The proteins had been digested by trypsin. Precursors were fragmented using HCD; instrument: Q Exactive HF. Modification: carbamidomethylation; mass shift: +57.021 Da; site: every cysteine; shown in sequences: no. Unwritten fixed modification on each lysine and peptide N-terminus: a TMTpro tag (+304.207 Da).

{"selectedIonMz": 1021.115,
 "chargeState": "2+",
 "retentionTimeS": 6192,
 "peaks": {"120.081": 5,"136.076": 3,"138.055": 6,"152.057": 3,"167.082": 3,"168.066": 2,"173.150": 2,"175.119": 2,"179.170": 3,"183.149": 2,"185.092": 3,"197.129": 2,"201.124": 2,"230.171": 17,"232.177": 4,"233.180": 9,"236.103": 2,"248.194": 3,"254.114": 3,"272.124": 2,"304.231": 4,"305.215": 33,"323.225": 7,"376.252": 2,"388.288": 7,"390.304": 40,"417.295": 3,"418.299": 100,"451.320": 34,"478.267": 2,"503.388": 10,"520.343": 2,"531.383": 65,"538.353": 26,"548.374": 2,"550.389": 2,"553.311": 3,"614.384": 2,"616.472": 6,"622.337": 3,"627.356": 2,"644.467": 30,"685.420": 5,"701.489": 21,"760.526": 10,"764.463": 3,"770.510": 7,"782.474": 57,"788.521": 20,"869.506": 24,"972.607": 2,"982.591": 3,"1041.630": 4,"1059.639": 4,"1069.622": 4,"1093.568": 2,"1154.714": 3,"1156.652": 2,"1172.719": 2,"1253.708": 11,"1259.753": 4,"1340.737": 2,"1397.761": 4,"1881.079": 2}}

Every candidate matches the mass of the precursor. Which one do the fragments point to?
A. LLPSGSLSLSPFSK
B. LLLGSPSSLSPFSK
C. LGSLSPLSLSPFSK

B
Number of matched b and y ions: 13 for A, 21 for B and 12 for C.

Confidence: 99%
Ions assigned: 120.081 (imm F) | 167.082 (internal SP-18) | 185.092 (internal SP) | 201.124 (internal SL) | 254.114 (internal SPS-18) | 272.124 (internal SPS) | 305.215 (whole tag) | 390.304 (a1) | 418.299 (b1) | 451.320 (y1) | 503.388 (a2) | 520.343 (y2-18) | 531.383 (b2) | 538.353 (y2) | 616.472 (a3) | 627.356 (y9^2) | 644.467 (b3) | 685.420 (y3) | 701.489 (b4) | 760.526 (a5) | 764.463 (y4-18) | 770.510 (b5-18) | 782.474 (y4) | 788.521 (b5) | 869.506 (y5) | 972.607 (b7) | 982.591 (y6) | 1041.630 (b8-18) | 1059.639 (b8) | 1069.622 (y7) | 1154.714 (b9-18) | 1156.652 (y8) | 1172.719 (b9) | 1253.708 (y9) | 1259.753 (b10) | 1340.737 (y10) | 1397.761 (y11)